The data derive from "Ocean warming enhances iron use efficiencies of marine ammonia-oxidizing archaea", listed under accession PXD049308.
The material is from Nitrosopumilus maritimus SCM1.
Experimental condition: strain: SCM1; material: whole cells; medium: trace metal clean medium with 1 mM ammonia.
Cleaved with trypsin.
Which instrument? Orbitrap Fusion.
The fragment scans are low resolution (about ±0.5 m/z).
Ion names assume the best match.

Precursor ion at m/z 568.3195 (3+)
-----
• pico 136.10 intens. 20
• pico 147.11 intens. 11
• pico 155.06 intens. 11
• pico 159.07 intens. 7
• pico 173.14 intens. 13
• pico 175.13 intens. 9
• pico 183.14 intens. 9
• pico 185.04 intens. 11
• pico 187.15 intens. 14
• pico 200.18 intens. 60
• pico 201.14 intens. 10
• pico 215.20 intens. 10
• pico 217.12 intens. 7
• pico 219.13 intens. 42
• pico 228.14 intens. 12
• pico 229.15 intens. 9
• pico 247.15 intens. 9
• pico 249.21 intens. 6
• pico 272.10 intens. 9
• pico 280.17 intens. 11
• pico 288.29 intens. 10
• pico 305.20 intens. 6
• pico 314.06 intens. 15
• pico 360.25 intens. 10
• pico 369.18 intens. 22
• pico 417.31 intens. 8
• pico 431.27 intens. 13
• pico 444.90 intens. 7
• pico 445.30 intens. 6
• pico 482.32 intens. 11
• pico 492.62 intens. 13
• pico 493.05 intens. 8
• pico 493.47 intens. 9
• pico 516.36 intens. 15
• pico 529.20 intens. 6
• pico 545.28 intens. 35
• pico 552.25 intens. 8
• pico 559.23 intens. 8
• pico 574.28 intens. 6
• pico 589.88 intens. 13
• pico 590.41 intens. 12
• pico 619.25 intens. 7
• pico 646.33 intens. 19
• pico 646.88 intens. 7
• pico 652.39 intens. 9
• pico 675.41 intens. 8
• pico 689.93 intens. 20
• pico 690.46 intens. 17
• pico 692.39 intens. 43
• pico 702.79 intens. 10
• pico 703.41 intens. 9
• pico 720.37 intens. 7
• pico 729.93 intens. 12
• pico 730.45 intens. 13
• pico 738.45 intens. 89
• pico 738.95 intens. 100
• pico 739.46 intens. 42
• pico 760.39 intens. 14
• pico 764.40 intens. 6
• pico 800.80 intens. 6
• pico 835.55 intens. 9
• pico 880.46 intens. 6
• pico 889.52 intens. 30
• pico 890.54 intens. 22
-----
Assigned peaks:
738.45 y12(2+)
200.18 a2
689.93 y11(2+)
646.33 y10(2+)
516.36 y8(2+)
589.88 y9(2+)
228.14 b2
288.29 y4(2+)
175.13 y1
703.41 y5
272.10 y2
Sequence: NIPSLFITNQFRPR
Match probability: 0.99
Runners-up: n/a
Mods: none | Molecular formula: C78H123N23O20 | Calculated monoisotopic mass: 1701.9315 Da | Explained intensity: 25% | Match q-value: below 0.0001 | Precursor neutral mass: 1701.937 Da